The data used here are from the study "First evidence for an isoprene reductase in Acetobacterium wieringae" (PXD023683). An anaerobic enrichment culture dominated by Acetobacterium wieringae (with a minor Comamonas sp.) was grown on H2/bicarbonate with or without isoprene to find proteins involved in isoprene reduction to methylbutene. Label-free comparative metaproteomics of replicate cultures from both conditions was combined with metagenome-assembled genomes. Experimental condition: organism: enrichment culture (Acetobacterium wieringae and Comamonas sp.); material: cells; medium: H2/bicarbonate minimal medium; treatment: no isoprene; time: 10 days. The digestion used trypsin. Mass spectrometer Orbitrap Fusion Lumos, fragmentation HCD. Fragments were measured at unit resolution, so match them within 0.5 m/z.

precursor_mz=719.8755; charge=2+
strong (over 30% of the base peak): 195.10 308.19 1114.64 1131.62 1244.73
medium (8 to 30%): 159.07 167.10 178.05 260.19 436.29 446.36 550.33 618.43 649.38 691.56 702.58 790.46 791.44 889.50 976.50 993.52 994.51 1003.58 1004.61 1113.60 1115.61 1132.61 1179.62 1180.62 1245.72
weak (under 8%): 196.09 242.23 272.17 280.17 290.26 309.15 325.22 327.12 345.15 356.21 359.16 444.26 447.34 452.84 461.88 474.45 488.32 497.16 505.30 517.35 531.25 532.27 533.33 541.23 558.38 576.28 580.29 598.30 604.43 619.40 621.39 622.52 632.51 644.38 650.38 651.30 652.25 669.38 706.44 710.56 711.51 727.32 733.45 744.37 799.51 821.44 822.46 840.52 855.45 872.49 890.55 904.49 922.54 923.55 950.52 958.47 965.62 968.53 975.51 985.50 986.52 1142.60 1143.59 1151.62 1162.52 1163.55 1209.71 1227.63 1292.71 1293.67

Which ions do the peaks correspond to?
159.07 [imm(W)], 167.10 [a2], 195.10 [b2], 242.23 [y2-H2O], 260.19 [y2], 280.17 [a3], 290.26 [b3-H2O], 308.19 [b3], 436.29 [b4], 446.36 [y3], 447.34 [y3 iso1], 517.35 [y4], 533.33 [b5-NH3], 550.33 [b5], 618.43 [y5], 619.40 [y5 iso1], 621.39 [a6], 649.38 [b6], 650.38 [b6 iso1], 691.56 [y12++], 706.44 [b7], 733.45 [y6], 790.46 [y7], 791.44 [y7 iso1], 821.44 [b8], 822.46 [b8 iso1], 872.49 [y8-NH3], 889.50 [y8], 890.55 [y8 iso1], 904.49 [b9-H2O], 922.54 [b9], 923.55 [b9 iso1], 975.51 [b10-H2O], 976.50 [b10-NH3], 985.50 [y9-H2O], 986.52 [y9-NH3], 993.52 [b10], 994.51 [b10 iso1], 1003.58 [y9], 1004.61 [y9 iso1], 1113.60 [y10-H2O], 1114.64 [y10-NH3], 1115.61 [y10-NH3 iso1], 1131.62 [y10], 1132.61 [y10 iso1], 1151.62 [a11], 1162.52 [b11-NH3], 1163.55 [b11-NH3 iso1], 1179.62 [b11], 1180.62 [b11 iso1], 1244.73 [y11], 1245.72 [y11 iso1], 1292.71 [b12], 1293.67 [b12 iso1]

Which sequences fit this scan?
GHIQNVGDTAWIK - very strong, 99%

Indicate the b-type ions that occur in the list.
b2, b3, b4, b5, b6, b7, b8, b9, b10, b11 and b12.

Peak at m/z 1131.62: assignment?
The signal at m/z 1131.62 is annotated y10: the last 10 residues (QNVGDTAWIK), charge 1+.

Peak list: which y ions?
y2, y3, y4, y5, y6, y7, y8, y9, y10, y11 and y12.

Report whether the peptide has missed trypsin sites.
No missed sites.